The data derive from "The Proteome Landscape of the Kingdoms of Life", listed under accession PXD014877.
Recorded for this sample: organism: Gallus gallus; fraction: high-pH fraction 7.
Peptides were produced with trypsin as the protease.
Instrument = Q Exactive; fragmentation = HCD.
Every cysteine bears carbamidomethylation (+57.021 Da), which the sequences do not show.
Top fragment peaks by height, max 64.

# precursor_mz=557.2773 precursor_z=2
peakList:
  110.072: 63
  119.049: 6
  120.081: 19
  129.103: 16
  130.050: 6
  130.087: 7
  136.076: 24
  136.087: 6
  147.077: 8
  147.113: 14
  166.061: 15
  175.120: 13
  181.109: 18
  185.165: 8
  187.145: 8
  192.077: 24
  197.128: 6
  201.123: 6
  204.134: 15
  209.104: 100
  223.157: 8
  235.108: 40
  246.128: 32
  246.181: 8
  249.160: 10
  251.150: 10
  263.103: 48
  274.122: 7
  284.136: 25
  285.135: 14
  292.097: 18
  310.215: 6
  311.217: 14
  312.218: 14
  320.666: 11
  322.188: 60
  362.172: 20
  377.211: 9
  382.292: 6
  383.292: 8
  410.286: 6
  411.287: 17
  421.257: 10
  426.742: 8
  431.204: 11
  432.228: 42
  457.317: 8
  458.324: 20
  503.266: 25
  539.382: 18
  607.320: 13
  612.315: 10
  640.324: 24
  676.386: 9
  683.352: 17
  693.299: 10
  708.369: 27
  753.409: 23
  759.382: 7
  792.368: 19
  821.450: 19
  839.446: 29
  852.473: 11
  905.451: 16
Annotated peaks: {"y(1)": 147.077, "y(2)": 284.136, "y(3)": 431.204, "y(5)": 693.299, "y(6)": 792.368, "y(7)": 905.451, "b(2)": 209.104, "b(3)": 322.188, "b(4)": 421.257, "b(6)": 683.352, "y(1)-NH3": 130.050, "a(2)": 181.109, "int. VFD": 362.172, "H immonium": 110.072, "F immonium": 120.081}
Sequence: AHLVFDFHQ (about even); else AHIVFDFHQ (about even)
Precursor neutral mass: 1112.540 Da